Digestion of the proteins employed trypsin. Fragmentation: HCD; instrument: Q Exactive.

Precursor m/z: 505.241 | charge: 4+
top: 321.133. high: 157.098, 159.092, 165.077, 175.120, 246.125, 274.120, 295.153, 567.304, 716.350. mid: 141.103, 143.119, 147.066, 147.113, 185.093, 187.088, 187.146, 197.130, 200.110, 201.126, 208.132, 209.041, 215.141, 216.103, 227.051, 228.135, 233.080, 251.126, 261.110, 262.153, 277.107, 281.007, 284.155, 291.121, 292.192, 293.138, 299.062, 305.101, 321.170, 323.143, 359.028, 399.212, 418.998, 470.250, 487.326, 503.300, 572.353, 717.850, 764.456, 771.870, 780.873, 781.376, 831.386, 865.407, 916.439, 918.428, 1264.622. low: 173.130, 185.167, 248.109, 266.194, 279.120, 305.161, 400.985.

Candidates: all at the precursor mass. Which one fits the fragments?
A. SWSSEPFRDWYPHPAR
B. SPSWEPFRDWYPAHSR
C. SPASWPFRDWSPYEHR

Best fit: B

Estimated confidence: confident
Matched peaks: y1+ at 175.120; y2+ at 262.153; y3+ at 399.212; y3++ at 200.110; y4+ at 470.250; y5+ at 567.304; y5++ at 284.155; y7+ at 916.439; y11++ at 716.350; y12++ at 780.873; b2+ at 185.093; y12-H2O++ at 771.870; y13-NH3++ at 865.407; a2+ at 157.098; imm(W) at 159.092; y12++ iso1 at 781.376